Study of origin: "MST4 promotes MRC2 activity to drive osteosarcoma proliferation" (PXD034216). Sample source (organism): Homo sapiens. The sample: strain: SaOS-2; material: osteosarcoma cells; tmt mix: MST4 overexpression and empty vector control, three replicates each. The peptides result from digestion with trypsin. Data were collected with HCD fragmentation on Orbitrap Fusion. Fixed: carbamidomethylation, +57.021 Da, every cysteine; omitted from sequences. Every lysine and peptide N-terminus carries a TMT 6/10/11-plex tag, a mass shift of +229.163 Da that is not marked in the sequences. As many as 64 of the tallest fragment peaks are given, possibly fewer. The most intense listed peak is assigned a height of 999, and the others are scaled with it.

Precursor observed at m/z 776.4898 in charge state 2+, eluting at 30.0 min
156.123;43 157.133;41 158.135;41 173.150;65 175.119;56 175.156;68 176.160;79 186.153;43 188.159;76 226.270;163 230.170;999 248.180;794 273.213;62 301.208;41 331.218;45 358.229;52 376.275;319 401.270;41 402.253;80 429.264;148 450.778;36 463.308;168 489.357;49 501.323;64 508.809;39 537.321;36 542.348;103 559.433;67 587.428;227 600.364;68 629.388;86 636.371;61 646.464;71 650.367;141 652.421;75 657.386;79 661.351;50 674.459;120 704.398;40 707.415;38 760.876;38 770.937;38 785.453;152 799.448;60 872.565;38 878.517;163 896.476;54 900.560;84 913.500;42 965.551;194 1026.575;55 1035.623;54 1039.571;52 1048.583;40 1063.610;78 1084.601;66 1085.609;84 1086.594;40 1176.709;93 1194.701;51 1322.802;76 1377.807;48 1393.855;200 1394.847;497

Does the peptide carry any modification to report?
No modification to report.

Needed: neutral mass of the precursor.
Subtract 1.00728 from the m/z and multiply the result by 2: 1550.965 Da.

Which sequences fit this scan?
1. KSPEYLK: probable, 95%

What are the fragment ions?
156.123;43 [unknown] 157.133;41 [unknown] 158.135;41 [unknown] 173.150;65 [unknown] 175.119;56 [unknown] 175.156;68 [unknown] 176.160;79 [unknown] 186.153;43 [unknown] 188.159;76 [unknown] 226.270;163 [unknown] 230.170;999 [intact tag] 248.180;794 [unknown] 273.213;62 [unknown] 301.208;41 [unknown] 331.218;45 [unknown] 358.229;52 [unknown] 376.275;319 [y1+] 401.270;41 [unknown] 402.253;80 [unknown] 429.264;148 [unknown] 450.778;36 [b4++] 463.308;168 [unknown] 489.357;49 [y2+] 501.323;64 [unknown] 508.809;39 [unknown] 537.321;36 [unknown] 542.348;103 [unknown] 559.433;67 [a1+] 587.428;227 [b1+] 600.364;68 [unknown] 629.388;86 [unknown] 636.371;61 [unknown] 646.464;71 [a2+] 650.367;141 [unknown] 652.421;75 [y3+] 657.386;79 [unknown] 661.351;50 [unknown] 674.459;120 [b2+] 704.398;40 [unknown] 707.415;38 [unknown] 760.876;38 [unknown] 770.937;38 [unknown] 785.453;152 [unknown] 799.448;60 [unknown] 872.565;38 [a4+] 878.517;163 [y5+] 896.476;54 [unknown] 900.560;84 [b4+] 913.500;42 [unknown] 965.551;194 [y6+] 1026.575;55 [unknown] 1035.623;54 [a5+] 1039.571;52 [unknown] 1048.583;40 [unknown] 1063.610;78 [b5+] 1084.601;66 [unknown] 1085.609;84 [unknown] 1086.594;40 [unknown] 1176.709;93 [b6+] 1194.701;51 [unknown] 1322.802;76 [unknown] 1377.807;48 [unknown] 1393.855;200 [unknown] 1394.847;497 [unknown]